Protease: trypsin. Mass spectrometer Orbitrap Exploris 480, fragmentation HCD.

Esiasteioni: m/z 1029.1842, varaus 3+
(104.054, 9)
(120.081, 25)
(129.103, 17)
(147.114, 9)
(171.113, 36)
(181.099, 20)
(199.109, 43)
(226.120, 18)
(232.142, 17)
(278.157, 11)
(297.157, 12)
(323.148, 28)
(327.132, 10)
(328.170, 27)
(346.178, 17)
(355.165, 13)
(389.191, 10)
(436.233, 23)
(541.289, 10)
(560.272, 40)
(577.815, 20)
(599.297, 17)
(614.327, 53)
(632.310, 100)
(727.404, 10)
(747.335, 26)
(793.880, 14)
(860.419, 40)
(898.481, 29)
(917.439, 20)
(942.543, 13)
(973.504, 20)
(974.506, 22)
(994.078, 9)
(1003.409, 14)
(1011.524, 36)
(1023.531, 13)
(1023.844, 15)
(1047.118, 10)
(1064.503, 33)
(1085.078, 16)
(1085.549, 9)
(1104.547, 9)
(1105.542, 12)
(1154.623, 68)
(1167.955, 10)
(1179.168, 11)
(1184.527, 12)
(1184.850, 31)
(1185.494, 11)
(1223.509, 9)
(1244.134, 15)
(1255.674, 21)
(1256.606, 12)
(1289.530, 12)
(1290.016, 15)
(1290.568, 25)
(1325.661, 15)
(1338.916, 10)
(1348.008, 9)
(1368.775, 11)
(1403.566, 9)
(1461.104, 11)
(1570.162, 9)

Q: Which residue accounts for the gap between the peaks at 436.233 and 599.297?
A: The interval measures 163.064 and matches tyrosine (Y), residue mass 163.063.

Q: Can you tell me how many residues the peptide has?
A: Number of residues: 28.

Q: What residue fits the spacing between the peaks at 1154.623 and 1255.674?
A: Observed difference: 101.051. Matching residue: threonine (T). Residue mass: 101.048.

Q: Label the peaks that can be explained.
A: 104.054 immonium M | 120.081 immonium F | 232.142 y_2 | 297.157 int(PQA) | 323.148 b_3 | 355.165 int(EPQ) | 436.233 b_4 | 577.815 y_11++ | 599.297 b_5 | 614.327 y_6 | 793.880 b_14++ | 898.481 y_17++ | 917.439 b_8 | 942.543 y_9 | 1011.524 y_19++ | 1064.503 b_9 | 1154.623 y_11 | 1244.134 y_23++ | 1255.674 y_12 | 1325.661 y_24++

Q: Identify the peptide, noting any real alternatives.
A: ANHLYGNFFPEPQAMLTPDSKLPGLDGR
Match confidence: very strong, 99%

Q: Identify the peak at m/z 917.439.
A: That peak, m/z 917.439, is b_8: the first 8 residues (ANHLYGNF), charge 1+.

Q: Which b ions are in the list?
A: b3, b4, b5, b8, b9 and b14.

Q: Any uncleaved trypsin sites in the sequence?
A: Missed cleavages: 1; C-terminal to K21.

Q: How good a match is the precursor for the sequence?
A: Theoretical m/z = 1029.1782, thus error = +5.8 ppm.